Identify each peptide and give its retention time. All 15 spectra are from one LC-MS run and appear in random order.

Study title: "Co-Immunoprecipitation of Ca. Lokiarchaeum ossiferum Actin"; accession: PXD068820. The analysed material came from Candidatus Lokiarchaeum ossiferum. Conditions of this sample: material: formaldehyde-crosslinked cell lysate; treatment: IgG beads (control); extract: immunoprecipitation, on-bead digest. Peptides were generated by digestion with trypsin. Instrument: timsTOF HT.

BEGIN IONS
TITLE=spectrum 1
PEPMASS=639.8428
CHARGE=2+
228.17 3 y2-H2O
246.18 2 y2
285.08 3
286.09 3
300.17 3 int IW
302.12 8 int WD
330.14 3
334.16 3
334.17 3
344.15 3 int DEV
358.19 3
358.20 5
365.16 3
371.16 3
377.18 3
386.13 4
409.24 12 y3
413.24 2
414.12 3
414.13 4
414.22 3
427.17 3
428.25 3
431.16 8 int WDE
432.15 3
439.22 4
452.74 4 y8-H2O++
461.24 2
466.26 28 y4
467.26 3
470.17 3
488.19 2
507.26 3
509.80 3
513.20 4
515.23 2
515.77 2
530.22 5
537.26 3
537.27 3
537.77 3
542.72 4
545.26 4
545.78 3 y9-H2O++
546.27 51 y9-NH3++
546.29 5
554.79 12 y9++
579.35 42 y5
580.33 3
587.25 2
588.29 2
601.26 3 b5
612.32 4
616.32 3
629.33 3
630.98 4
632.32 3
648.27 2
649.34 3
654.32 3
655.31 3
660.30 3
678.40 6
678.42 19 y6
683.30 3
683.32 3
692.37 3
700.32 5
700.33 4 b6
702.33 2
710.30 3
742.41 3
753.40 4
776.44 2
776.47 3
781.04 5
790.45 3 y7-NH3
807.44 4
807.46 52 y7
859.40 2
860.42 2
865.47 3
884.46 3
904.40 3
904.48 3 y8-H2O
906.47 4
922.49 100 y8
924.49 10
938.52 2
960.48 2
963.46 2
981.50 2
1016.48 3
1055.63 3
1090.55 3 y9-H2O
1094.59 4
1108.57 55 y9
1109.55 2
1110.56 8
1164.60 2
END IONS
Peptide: GIWDEVIGYVK
Assignment confidence: 0.99
Alternatives: none
Recorded at 60.8 min

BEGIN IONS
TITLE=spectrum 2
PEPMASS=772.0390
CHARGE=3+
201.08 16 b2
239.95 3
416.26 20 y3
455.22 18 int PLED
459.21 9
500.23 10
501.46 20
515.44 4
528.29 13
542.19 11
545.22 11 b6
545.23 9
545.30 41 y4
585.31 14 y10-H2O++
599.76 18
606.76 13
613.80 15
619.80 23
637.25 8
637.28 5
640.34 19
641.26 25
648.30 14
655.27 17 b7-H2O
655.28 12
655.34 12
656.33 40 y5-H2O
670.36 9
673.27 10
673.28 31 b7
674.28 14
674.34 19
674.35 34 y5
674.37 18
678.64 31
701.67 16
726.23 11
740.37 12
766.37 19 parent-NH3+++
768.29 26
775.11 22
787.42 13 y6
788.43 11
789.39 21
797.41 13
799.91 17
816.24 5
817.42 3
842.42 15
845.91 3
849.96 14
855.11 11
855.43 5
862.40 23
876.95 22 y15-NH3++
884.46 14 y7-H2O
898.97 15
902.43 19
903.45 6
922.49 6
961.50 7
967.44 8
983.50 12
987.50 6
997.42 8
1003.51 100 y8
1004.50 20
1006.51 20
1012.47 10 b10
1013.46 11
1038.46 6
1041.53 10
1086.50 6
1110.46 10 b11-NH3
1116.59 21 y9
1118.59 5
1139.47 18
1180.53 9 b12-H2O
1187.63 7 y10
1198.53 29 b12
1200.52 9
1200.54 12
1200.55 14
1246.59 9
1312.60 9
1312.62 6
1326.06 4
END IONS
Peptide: EAEGGTQPLEDAITDLEEIQR
Assignment confidence: 0.99
Alternatives: none
Recorded at 63.4 min

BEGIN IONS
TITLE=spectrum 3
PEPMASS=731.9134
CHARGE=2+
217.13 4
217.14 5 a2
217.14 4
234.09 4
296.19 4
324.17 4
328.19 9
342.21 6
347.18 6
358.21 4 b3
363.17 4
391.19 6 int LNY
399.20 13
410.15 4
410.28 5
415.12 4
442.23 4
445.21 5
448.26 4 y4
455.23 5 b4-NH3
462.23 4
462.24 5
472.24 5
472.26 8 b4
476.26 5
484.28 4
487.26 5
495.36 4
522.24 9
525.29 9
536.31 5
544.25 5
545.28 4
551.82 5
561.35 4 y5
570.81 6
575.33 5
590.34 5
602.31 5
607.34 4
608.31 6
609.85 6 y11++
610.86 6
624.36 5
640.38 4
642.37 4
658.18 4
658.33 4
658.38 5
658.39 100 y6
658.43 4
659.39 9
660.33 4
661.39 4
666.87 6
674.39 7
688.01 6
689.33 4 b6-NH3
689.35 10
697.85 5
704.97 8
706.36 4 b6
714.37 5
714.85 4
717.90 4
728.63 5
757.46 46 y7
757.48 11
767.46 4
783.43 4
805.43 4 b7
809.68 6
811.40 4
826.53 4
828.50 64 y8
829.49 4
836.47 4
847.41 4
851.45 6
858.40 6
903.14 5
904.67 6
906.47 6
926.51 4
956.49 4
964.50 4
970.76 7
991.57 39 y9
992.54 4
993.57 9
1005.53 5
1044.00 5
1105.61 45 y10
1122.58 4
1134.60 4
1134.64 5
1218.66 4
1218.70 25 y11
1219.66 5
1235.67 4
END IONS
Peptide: MILNYAVPIGMIK
Assignment confidence: 0.99
Alternatives: none
Recorded at 58.9 min

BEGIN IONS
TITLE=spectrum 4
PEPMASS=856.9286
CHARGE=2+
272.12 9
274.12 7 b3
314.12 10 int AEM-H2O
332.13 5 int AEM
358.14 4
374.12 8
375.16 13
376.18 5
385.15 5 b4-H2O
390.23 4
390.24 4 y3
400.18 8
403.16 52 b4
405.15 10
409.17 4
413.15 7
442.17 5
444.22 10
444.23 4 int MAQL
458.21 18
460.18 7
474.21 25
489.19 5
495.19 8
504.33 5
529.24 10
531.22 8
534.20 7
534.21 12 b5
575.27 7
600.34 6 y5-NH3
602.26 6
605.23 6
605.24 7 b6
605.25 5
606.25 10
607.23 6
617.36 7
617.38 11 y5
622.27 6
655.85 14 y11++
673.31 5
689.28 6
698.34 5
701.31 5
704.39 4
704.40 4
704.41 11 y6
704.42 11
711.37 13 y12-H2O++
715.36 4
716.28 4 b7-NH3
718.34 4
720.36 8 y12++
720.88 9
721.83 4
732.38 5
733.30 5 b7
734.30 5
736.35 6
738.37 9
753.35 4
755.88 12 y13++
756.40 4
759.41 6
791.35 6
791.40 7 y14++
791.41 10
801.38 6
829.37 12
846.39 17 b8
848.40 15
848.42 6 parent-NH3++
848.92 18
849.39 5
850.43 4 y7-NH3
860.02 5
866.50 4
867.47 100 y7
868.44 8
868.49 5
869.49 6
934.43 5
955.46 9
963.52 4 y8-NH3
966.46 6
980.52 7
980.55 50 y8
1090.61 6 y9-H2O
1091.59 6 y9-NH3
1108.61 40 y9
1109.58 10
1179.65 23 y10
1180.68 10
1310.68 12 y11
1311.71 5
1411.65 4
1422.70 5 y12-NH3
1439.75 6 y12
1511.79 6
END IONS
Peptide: MAAEMAQLYSNISKR
Assignment confidence: 0.99
Alternatives: none
Recorded at 43.6 min

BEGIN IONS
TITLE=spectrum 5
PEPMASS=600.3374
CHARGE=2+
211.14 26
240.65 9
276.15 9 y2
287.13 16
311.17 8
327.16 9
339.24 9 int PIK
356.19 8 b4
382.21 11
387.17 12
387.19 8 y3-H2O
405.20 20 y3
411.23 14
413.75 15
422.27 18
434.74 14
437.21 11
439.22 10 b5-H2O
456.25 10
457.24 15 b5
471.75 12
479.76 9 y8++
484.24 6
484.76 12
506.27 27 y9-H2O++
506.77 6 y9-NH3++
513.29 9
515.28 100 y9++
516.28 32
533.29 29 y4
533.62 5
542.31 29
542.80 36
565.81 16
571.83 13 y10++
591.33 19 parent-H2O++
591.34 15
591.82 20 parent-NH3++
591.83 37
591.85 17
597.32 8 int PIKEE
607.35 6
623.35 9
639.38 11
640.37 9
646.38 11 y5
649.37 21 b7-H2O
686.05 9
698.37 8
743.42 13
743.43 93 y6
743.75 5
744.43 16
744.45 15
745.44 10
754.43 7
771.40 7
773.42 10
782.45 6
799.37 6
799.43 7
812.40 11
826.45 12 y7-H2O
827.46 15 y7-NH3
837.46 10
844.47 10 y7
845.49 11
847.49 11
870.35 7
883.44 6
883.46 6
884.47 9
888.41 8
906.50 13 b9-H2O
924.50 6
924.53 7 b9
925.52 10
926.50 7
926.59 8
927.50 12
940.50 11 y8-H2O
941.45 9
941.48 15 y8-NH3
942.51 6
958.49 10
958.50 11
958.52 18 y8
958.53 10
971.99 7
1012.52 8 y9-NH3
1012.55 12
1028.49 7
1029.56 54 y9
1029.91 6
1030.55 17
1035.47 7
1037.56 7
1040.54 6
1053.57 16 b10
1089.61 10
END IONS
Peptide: GIANTPIKEEK
Assignment confidence: 0.99
Alternatives: none
Recorded at 21.9 min

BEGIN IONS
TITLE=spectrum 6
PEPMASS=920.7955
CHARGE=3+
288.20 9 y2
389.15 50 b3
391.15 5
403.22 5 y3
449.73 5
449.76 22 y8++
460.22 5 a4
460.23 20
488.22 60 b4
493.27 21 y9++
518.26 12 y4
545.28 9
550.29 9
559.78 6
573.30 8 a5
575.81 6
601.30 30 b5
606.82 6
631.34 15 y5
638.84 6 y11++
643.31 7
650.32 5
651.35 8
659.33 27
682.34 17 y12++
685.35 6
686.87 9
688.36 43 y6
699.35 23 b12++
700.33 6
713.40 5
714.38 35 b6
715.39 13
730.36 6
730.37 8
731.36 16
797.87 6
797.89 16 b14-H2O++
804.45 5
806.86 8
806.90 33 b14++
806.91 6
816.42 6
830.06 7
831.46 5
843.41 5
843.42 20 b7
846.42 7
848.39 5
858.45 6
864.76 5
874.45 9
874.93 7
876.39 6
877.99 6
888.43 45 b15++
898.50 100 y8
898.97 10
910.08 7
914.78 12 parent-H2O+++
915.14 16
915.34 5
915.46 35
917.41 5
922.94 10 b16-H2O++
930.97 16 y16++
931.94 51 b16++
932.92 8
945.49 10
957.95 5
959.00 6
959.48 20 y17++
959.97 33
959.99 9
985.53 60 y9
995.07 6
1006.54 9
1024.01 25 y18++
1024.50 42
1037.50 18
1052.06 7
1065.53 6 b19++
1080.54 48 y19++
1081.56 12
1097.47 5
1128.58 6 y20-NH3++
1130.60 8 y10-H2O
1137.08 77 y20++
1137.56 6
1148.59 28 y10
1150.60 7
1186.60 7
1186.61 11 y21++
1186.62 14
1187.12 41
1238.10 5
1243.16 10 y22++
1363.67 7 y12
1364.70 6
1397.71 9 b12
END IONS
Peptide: C(+57.02)DLVLIEGNHFVSQYSPIGLDDLR
Assignment confidence: 0.99
Alternatives: none
Recorded at 61.4 min

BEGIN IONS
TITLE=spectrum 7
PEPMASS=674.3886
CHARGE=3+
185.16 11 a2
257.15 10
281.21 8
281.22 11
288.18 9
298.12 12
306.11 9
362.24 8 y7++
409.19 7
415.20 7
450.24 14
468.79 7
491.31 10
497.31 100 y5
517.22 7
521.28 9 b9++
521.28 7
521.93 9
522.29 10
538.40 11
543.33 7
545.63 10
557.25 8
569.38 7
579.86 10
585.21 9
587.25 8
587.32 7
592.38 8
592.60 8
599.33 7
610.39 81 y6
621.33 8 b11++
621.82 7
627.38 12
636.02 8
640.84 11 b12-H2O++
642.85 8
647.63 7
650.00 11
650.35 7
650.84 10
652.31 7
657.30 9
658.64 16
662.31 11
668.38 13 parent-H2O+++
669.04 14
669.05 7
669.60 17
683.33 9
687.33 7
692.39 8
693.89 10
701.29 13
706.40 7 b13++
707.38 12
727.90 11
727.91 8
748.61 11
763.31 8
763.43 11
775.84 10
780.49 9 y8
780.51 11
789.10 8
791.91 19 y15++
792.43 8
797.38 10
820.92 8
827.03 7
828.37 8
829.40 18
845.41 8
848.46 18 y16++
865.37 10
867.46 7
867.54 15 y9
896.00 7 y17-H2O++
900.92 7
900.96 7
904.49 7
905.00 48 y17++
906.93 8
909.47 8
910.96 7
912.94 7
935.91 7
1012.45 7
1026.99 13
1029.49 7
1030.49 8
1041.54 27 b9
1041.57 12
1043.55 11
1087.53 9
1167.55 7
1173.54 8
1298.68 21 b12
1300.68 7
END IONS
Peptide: IVILEKDDDLSGILPPVGK
Assignment confidence: 0.99
Alternatives: none
Recorded at 54.3 min

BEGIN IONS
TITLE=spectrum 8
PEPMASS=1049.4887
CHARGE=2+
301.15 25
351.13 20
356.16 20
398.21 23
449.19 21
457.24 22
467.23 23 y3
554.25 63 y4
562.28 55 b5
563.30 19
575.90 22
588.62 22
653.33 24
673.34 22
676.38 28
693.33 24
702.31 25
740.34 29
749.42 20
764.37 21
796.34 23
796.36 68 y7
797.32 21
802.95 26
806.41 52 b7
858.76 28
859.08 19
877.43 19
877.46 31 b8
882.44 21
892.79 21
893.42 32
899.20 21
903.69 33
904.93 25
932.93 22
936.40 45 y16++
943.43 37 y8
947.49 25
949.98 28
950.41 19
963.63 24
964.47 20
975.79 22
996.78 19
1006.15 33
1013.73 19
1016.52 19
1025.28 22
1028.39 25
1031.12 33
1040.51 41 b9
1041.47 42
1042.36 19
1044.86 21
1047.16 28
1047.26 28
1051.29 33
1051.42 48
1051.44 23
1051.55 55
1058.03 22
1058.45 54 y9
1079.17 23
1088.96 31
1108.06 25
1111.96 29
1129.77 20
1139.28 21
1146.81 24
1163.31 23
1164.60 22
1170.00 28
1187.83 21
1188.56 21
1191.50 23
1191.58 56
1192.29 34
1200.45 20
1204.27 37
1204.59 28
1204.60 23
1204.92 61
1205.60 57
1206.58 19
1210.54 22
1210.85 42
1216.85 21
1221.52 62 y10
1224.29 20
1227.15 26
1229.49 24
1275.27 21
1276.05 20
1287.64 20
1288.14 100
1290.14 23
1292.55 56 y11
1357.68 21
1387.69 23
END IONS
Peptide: ILGYDLMAYDFGGQSEYR
Assignment confidence: 0.98
Alternatives: none
Recorded at 58.7 min

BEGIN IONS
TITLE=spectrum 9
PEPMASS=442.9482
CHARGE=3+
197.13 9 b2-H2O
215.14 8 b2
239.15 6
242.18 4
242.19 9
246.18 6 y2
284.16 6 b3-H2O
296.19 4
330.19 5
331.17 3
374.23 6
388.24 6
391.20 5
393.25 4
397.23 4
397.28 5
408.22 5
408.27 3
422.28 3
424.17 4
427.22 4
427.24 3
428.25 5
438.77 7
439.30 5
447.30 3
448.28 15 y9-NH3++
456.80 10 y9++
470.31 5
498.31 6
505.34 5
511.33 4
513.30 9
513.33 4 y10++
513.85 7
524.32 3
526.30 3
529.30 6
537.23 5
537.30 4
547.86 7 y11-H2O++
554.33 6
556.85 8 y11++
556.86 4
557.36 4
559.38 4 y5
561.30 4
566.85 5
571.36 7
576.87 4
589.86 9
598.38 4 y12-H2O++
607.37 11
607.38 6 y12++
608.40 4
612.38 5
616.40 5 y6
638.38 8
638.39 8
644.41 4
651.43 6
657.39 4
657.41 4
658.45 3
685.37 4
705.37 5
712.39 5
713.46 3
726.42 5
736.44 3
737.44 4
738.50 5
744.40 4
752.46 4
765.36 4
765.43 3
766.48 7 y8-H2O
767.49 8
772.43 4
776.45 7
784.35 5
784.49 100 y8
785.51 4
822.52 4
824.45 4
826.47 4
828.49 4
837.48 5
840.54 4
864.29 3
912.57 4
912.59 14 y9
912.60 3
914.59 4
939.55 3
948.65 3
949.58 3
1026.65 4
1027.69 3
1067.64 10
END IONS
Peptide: ITSIKPAGISLVK
Assignment confidence: 0.99
Alternatives: none
Recorded at 38.5 min

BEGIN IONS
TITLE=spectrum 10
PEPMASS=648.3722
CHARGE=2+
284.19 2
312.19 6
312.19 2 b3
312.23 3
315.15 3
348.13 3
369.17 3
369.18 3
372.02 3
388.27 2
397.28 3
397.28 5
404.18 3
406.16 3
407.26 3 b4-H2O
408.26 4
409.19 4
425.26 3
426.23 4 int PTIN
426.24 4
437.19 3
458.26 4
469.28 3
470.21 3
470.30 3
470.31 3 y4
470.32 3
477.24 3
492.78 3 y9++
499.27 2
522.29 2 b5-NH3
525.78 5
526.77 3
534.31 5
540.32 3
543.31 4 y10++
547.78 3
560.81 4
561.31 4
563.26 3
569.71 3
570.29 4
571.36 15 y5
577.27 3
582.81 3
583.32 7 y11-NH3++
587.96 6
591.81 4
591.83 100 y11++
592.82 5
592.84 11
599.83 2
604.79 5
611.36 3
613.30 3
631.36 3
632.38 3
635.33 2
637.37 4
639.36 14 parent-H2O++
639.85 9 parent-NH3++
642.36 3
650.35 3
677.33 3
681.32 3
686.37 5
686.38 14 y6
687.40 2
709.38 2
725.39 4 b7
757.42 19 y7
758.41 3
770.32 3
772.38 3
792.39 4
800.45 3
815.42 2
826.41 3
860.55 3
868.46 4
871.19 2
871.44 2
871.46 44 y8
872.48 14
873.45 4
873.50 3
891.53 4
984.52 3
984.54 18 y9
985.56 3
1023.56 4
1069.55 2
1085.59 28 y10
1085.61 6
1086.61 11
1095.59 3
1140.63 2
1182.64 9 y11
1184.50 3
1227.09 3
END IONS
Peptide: IPTINADTPVVR
Assignment confidence: 0.99
Alternatives: none
Recorded at 39.1 min

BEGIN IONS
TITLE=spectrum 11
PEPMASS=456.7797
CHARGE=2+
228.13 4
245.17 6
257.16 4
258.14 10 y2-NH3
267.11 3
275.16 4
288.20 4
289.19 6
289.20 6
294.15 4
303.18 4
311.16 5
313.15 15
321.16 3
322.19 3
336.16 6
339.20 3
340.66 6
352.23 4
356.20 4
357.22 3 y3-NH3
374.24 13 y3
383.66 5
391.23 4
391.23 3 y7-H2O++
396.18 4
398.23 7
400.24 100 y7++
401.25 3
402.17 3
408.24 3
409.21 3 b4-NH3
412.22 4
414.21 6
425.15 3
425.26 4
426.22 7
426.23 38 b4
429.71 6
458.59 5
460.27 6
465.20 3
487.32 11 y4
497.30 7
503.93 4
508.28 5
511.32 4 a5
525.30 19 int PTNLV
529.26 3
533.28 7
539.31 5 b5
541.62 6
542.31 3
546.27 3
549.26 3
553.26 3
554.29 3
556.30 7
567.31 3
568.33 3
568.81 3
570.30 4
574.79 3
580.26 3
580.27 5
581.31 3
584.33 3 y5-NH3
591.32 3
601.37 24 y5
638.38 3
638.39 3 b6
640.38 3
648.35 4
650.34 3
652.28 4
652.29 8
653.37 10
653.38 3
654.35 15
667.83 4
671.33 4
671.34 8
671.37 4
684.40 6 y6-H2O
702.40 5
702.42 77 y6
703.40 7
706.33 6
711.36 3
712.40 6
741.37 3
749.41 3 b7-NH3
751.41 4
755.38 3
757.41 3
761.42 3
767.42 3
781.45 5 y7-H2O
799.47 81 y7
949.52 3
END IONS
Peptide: IPTNLVQK
Assignment confidence: 0.99
Alternatives: none
Recorded at 28.4 min

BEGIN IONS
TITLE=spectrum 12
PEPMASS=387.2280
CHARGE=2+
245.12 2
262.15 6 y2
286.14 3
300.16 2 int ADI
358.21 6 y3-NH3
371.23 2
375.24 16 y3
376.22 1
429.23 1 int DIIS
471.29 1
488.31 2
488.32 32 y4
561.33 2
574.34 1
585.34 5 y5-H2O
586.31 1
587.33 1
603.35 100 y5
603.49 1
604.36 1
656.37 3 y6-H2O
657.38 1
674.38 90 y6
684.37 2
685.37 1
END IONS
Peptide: VADIISR
Assignment confidence: 0.99
Alternatives: none
Recorded at 26.0 min

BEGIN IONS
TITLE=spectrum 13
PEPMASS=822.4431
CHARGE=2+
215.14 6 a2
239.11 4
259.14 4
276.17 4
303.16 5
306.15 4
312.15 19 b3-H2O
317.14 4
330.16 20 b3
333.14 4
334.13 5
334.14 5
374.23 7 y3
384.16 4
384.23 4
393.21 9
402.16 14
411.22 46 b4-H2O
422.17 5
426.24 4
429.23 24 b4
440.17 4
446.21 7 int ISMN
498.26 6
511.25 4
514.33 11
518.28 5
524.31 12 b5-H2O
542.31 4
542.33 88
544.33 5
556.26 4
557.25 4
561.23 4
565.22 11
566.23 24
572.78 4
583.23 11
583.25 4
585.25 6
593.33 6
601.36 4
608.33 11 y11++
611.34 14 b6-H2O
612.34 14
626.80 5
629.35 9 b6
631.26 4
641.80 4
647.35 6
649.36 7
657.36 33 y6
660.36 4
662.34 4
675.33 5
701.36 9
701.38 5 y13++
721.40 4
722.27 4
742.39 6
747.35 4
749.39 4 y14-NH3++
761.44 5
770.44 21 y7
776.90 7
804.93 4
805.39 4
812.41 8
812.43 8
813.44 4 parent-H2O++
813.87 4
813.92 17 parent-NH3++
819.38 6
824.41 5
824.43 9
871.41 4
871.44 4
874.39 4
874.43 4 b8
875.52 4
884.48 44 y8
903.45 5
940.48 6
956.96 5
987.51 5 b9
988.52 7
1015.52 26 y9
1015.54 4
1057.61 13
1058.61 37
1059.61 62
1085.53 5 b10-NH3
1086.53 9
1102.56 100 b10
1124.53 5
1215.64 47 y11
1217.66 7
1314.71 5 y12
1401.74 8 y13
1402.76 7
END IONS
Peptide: EISVISMNLDPAVQK
Assignment confidence: 0.99
Alternatives: none
Recorded at 50.9 min

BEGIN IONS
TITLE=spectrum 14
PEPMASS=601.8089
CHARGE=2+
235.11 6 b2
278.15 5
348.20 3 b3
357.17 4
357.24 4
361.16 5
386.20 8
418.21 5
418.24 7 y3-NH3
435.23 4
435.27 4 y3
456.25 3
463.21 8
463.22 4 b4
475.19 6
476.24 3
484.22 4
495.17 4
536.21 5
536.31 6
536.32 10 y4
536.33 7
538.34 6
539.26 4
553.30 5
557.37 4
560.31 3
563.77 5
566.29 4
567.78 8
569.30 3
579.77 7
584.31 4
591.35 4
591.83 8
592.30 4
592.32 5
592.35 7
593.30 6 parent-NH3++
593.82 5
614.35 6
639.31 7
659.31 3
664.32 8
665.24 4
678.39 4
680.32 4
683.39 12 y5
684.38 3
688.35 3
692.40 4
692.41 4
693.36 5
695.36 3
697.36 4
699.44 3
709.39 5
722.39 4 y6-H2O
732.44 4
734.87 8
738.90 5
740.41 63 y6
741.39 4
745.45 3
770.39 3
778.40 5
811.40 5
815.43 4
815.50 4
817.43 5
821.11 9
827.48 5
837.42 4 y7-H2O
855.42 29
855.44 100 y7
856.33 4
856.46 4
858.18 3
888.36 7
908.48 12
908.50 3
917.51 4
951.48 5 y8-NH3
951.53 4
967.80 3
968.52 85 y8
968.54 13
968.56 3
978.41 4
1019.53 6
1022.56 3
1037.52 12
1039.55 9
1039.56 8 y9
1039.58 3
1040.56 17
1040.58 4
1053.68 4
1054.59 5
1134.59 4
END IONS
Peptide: YALDGFTLFR
Assignment confidence: 0.99
Alternatives: none
Recorded at 58.6 min

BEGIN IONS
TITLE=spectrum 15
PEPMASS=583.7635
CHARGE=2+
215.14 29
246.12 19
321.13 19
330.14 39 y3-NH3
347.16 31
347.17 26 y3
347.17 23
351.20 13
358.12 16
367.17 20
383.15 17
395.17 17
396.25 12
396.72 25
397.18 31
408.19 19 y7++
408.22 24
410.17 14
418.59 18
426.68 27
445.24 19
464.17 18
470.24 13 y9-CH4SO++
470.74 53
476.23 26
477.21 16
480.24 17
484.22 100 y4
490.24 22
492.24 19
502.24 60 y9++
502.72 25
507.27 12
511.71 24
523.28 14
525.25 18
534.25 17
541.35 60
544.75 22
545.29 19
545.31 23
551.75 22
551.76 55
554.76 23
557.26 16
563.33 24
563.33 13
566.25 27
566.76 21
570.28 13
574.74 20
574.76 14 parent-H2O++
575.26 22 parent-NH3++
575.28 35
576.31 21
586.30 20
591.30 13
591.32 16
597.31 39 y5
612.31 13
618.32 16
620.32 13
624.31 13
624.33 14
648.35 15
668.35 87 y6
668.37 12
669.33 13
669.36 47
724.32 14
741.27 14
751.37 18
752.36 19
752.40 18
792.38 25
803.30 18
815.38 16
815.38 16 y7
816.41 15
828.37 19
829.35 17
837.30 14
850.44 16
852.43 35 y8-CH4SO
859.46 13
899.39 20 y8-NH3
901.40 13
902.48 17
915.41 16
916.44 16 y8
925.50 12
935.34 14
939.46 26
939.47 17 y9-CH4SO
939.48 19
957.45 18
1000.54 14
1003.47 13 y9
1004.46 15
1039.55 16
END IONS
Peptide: YSTM(+15.99)AIHGDR
Assignment confidence: 0.99
Alternatives: none
Recorded at 16.6 min